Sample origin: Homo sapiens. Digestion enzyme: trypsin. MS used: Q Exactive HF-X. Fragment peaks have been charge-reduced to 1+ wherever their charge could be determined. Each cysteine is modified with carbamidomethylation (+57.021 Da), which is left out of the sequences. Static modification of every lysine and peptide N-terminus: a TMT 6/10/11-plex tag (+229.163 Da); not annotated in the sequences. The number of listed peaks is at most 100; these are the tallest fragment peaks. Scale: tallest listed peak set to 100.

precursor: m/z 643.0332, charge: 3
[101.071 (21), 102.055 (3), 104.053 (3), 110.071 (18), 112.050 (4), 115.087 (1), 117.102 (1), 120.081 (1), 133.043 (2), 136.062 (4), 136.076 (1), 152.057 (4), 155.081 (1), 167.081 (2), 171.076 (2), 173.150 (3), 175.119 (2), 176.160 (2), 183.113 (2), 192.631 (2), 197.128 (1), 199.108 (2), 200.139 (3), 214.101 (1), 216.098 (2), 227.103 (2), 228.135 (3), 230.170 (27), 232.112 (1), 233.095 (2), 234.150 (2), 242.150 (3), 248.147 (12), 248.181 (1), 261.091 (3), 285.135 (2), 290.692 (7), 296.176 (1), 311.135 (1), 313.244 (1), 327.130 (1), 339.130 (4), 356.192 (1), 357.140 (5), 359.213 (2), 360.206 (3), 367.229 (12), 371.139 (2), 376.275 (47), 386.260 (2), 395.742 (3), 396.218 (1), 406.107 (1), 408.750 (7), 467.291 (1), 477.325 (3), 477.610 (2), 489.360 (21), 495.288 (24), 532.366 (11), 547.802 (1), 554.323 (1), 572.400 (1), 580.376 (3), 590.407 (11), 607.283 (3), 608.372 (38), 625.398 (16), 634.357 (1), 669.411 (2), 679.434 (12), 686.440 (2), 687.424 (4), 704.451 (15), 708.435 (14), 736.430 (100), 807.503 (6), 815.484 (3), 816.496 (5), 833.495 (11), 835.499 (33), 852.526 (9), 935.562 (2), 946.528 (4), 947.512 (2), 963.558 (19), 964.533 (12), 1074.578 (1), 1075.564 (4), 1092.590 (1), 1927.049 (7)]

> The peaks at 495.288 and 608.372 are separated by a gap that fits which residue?
Gap 113.084: leucine or isoleucine (L/I), residue mass 113.084.

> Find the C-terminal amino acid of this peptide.
Lysine, K.

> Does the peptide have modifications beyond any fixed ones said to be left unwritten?
No, none to report.

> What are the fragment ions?
376.275 is y(1), 489.360 is y(2), 590.407 is y(3), 704.451 is y(4), 833.495 is y(5), 964.533 is y(6), 1092.590 is y(7), 367.229 is b(1), 495.288 is b(2), 248.147 is b(2)++, 608.372 is b(3), 736.430 is b(4), 835.499 is b(5), 963.558 is b(6), 547.802 is b(7)++, 572.400 is y(3)-H2O, 686.440 is y(4)-H2O, 687.424 is y(4)-NH3, 815.484 is y(5)-H2O, 947.512 is y(6)-NH3, 1074.578 is y(7)-H2O, 1075.564 is y(7)-NH3, 296.176 is b(3)-NH3++, 360.206 is b(4)-NH3++, 946.528 is b(6)-NH3, 467.291 is a(2), 580.376 is a(3), 708.435 is a(4), 807.503 is a(5), 935.562 is a(6), 200.139 is QV-CO internal, 216.098 is NT internal, 228.135 is QV internal, 233.095 is ME-CO internal, 242.150 is QL internal, 261.091 is ME internal, 356.192 is QVQ internal, 101.071 is immonium Q, 102.055 is immonium E, 104.053 is immonium M, 110.071 is immonium H, 230.170 is intact tag

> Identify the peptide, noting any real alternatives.
HQLQVQMENTLK 99%

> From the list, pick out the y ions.
y1, y2, y3, y4, y5, y6 and y7.

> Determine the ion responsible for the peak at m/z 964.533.
Ion: y(6). m/z: 964.533. Corresponds to the last 6 residues (MENTLK), charge 1+.

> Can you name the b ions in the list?
b1, b2, b3, b4, b5, b6 and b7.